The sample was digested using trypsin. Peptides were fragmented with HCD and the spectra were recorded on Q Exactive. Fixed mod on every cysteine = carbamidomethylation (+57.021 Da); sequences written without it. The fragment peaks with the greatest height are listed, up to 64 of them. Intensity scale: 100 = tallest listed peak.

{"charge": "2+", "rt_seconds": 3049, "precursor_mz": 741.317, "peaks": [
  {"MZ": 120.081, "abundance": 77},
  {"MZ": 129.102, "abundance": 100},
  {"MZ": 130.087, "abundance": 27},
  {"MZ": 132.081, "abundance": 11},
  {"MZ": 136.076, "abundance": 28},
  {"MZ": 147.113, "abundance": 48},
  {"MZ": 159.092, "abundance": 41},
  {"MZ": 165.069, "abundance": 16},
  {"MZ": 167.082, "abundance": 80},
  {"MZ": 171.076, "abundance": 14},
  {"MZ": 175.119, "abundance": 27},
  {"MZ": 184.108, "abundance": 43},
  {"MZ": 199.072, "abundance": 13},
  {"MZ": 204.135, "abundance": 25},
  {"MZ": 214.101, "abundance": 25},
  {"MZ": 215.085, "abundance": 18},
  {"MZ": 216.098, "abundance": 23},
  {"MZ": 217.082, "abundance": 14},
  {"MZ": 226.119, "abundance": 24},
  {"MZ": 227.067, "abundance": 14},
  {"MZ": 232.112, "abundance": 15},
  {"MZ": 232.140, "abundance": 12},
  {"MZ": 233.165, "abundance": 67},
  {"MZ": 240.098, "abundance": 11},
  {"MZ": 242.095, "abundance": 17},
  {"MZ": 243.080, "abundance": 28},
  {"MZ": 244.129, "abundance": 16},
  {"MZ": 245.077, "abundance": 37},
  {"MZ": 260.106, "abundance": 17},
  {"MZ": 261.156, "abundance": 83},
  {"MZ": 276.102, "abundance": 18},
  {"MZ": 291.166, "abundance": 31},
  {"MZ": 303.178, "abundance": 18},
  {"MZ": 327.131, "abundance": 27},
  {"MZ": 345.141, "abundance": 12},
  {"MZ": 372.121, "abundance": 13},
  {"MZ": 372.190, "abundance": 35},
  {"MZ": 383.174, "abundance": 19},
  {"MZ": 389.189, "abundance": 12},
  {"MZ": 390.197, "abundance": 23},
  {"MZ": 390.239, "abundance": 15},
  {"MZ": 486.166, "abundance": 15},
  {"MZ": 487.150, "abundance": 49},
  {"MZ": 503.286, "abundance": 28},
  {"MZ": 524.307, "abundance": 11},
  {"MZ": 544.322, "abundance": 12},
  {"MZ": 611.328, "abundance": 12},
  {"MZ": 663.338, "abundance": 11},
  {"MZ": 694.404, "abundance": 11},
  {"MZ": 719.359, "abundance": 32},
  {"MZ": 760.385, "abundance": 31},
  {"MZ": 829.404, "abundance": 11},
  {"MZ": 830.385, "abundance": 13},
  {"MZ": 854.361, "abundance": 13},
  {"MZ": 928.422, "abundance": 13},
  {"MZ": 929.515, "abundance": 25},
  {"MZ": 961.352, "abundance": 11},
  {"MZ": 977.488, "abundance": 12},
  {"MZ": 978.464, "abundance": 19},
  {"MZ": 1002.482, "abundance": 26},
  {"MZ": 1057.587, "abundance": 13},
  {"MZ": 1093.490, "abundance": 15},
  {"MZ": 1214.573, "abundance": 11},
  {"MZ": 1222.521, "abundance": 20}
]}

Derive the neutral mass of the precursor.
Applying (m/z − 1.00728) × 2 yields 1480.619 Da.

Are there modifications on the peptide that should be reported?
The answer is no.

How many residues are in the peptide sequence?
Length: 12 residues.

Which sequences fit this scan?
QMEDMQSELENK
Estimated confidence: very high, 99%

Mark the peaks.
129.10 y1-H2O, 261.16 y2, 487.15 b4-NH3, 147.11 y1, 372.19 y3-H2O, 719.36 y6, 243.08 b2-NH3, 503.29 y4, 130.09 y1-NH3, 327.13 internal-QSE-H2O, 390.20 y3, 1222.52 y10, 978.46 y8, 242.10 b2-H2O, 260.11 b2, 244.13 y2-NH3, 1093.49 y9, 486.17 b4-H2O, 232.11 a2, 830.39 y7-NH3, 372.12 b3-NH3, 345.14 internal-QSE, 829.40 y7-H2O, 961.35 b8-H2O

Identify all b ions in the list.
b2.

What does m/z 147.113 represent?
mz=147.113; ion=y1; description=the last residue (K), charge 1+